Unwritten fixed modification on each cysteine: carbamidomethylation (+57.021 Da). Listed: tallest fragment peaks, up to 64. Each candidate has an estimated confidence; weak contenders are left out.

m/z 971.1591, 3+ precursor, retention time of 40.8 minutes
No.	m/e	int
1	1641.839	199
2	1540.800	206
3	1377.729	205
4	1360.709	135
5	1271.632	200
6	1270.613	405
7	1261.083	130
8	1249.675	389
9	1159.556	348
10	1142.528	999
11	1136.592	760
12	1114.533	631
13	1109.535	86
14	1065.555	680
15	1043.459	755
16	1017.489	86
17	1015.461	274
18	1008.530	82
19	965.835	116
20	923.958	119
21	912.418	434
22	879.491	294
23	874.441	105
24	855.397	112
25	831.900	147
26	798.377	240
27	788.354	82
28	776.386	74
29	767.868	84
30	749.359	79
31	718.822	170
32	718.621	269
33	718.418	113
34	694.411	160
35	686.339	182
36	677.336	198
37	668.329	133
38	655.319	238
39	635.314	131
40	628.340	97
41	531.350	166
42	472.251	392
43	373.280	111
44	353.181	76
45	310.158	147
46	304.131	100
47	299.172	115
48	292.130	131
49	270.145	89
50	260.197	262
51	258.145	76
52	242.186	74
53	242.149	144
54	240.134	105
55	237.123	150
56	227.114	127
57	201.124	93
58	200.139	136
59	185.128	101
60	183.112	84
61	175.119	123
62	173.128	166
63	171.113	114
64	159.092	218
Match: SRIDYYGGMVKTYQLAGEGQYGTLLK
Confidence: 0.99
Modifications: none
Formula: C131H203N33O40S
Mass error: -1.1 ppm
Share of listed intensity explained: 71%
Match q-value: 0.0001
Protein's organism: Drosophila melanogaster
Observed mass: 2910.455 Da
Peak labels: 185.128 internal LA, 227.114 b_2-17, 242.149 internal QL, 242.186 y_2-18, 260.197 y_2, 292.130 internal YQ, 373.280 y_3, 472.251 b_4, 531.350 y_5, 635.314 b_5, 677.336 b_12-18^2, 686.339 b_12^2, 694.411 y_6, 767.868 b_13^2, 798.377 b_6, 831.900 b_14^2, 855.397 b_7, 879.491 y_8, 912.418 b_8, 923.958 b_16^2, 1008.530 y_9, 1015.461 a_9, 1043.459 b_9, 1065.555 y_10, 1109.535 b_20^2, 1114.533 a_10, 1136.592 y_11, 1142.528 b_10, 1249.675 y_12, 1261.083 b_23-18^2, 1270.613 b_11, 1360.709 y_13-17, 1377.729 y_13, 1540.800 y_14, 1641.839 y_15

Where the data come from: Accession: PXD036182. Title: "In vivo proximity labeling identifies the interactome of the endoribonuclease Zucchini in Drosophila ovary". Sample from Drosophila melanogaster. Sample conditions: material: ovary; genotype: transgenic Zucchini-TurboID; treatment: bait: Zucchini-TurboID; extract: streptavidin-enriched biotinylated peptides. Digest: trypsin. Recorded with HCD fragmentation (instrument: Orbitrap Eclipse).